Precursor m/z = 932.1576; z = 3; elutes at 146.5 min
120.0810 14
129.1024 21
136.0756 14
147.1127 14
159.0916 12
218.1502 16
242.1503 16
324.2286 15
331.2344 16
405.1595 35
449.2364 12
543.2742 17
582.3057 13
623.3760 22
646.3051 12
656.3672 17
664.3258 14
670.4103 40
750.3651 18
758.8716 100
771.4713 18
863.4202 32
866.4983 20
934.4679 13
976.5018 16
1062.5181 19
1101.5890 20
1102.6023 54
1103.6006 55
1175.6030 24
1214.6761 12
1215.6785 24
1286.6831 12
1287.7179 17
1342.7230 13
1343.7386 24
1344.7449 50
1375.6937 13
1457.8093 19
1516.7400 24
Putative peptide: IQETALPILLADPPTNMIAQSQSGTGK
Conf.: 90%
Modified residues: none
Formula: C121H204N32O41S
Order not shown by the fragments: I1-Q2, E3-A5, P7-I8, L9-D12, P13-M17, A19-Q20, S21-Q22, S23-G26
Identified fragments:
129.1024: y1-H2O
147.1127: y1
242.1503: b2
324.2286: int LPI
449.2364: y5
543.2742: b5
623.3760: int PILLAD
646.3051: y7-H2O
656.3672: b6
664.3258: y7
750.3651: y15-NH3²⁺
758.8716: y15²⁺
863.4202: y9
866.4983: b8
976.5018: y10
1516.7400: y15
Probably mixed in: EQTEAELQDMVDSIVR/2 at m/z 931.94, with y8 934.4679, y9 1062.5181, y10 1175.6030, y12 1375.6937

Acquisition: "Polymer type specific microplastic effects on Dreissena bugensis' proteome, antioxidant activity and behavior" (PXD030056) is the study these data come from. Source organism: Dreissena rostriformis bugensis. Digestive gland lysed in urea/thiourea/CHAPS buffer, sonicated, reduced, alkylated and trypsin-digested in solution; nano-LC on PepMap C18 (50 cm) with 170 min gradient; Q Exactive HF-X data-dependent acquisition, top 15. Experimental condition: material: digestive gland. The proteins had been digested by trypsin. The data come from Q Exactive HF-X.